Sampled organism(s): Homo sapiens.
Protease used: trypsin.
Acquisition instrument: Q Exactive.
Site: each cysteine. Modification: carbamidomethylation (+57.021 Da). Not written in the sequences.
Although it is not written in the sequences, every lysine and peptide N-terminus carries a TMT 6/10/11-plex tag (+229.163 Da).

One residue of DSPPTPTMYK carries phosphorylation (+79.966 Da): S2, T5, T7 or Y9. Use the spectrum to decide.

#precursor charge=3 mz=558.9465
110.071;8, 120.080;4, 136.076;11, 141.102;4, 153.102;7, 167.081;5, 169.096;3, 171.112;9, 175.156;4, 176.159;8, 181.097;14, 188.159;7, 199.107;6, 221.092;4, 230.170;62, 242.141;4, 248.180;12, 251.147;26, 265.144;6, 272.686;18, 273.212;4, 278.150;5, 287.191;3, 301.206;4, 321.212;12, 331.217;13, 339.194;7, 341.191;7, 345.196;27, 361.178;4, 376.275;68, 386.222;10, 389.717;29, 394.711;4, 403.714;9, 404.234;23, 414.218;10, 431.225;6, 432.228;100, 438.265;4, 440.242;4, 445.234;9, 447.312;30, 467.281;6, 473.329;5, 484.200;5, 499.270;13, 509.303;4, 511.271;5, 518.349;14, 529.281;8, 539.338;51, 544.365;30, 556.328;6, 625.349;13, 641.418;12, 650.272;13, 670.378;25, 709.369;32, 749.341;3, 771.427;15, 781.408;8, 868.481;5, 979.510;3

T5 accounts for y4 at 771.427 and y5 at 868.481, which T7 cannot do. On the basis of b2 at 432.228 and b3 at 529.281, the site that fits is T5, not S2. The observation of y2 at 539.338, y3 at 670.378 and y4 at 771.427 is consistent with T5 and inconsistent with Y9. Answer: T5 (DSPPT[+79.9663]PTMYK).

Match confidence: high
What each peak is: 376.275: y1 | 539.338: y2 | 670.378: y3 | 771.427: y4 | 868.481: y5 | 345.196: b1 | 432.228: b2 | 529.281: b3 | 414.218: b2-H2O | 511.271: b3-H2O | 709.369: b5-H3PO4 | 404.234: a2 | 171.112: int. PT-CO | 181.097: int. PT-H2O | 199.107: int. PT | 136.076: immonium Y | 230.170: tag ion